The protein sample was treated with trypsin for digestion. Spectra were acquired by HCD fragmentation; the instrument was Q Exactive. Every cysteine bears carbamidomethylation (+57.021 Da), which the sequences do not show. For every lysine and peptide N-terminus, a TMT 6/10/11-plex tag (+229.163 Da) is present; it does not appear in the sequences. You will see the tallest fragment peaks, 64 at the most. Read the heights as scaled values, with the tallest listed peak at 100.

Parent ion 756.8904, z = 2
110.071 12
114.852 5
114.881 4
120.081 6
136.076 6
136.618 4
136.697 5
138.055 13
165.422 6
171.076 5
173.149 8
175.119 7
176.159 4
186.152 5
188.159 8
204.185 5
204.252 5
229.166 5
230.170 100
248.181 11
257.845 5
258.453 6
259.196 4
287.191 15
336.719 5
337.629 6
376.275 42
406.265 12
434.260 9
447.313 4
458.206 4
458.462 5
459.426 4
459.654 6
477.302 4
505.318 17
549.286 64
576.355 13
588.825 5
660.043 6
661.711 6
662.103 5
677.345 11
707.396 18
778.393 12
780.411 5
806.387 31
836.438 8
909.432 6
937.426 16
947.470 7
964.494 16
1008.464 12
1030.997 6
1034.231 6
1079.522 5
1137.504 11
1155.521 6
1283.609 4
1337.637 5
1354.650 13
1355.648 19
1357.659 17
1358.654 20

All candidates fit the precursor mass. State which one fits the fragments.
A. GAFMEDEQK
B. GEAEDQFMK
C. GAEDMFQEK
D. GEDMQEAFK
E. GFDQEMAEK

E fits best.

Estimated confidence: 0.99
Fragment ions:
y1	376.275
y2	505.318
y3	576.355
y4	707.396
y5	836.438
y6	964.494
y7	1079.522
b1	287.191
b2	434.260
b3	549.286
b4	677.345
b5	806.387
b6	937.426
b7	1008.464
b8	1137.504
y6-NH3	947.470
a1	259.196
a2	406.265
a5	778.393
a6	909.432
imm(F)	120.081
whole tag	230.170